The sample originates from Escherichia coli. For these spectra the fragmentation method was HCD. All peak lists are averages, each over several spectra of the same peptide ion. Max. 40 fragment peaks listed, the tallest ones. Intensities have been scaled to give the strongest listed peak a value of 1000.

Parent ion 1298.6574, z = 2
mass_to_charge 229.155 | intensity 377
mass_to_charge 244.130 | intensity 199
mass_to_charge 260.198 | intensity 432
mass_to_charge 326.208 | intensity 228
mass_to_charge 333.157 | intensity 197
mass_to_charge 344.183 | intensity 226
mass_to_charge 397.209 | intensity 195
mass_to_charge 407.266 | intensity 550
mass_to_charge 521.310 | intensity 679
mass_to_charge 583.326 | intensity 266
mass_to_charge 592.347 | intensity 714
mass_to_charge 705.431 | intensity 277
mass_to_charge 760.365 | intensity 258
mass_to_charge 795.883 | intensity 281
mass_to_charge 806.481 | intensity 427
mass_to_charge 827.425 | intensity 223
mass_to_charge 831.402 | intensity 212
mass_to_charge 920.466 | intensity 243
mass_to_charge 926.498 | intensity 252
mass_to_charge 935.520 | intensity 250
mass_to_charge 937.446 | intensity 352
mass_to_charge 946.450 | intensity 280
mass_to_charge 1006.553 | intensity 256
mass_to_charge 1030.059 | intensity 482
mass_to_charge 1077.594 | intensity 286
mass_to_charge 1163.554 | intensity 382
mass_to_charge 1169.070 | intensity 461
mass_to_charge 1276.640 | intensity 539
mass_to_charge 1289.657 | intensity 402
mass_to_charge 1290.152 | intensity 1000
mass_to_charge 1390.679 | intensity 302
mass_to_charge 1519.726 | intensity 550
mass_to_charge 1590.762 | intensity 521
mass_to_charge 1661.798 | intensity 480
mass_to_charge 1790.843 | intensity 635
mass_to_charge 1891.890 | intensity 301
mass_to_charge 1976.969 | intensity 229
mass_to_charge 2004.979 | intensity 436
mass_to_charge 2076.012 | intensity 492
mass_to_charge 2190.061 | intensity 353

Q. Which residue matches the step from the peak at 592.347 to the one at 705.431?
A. The residue mass of leucine or isoleucine (L/I) is 113.084, which matches the gap of 113.084.

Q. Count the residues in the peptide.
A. Residues: 22.

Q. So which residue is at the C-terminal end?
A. Lysine, written K.

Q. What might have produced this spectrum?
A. MYQDLIRNELNEAAETLANFLK, 0.99

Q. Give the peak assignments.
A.
m/z 260.198: y(2)
m/z 333.157: internal ANF
m/z 344.183: internal ETL
m/z 407.266: y(3)
m/z 521.310: y(4)
m/z 592.347: y(5)
m/z 705.431: y(6)
m/z 760.365: b(12)(2+)
m/z 795.883: b(13)(2+)
m/z 806.481: y(7)
m/z 831.402: b(14)(2+)
m/z 920.466: b(7)
m/z 935.520: y(8)
m/z 937.446: b(16)-18(2+)
m/z 946.450: b(16)(2+)
m/z 1006.553: y(9)
m/z 1030.059: y(18)(2+)
m/z 1077.594: y(10)
m/z 1163.554: b(9)
m/z 1169.070: b(20)(2+)
m/z 1276.640: b(10)
m/z 1289.657: parent-18(2+)
m/z 1290.152: parent-17(2+)
m/z 1390.679: b(11)
m/z 1519.726: b(12)
m/z 1590.762: b(13)
m/z 1661.798: b(14)
m/z 1790.843: b(15)
m/z 1891.890: b(16)
m/z 1976.969: a(17)
m/z 2004.979: b(17)
m/z 2076.012: b(18)
m/z 2190.061: b(19)

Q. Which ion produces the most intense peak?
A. Identity of m/z 1290.152: parent-17(2+) - the whole peptide after loss of ammonia.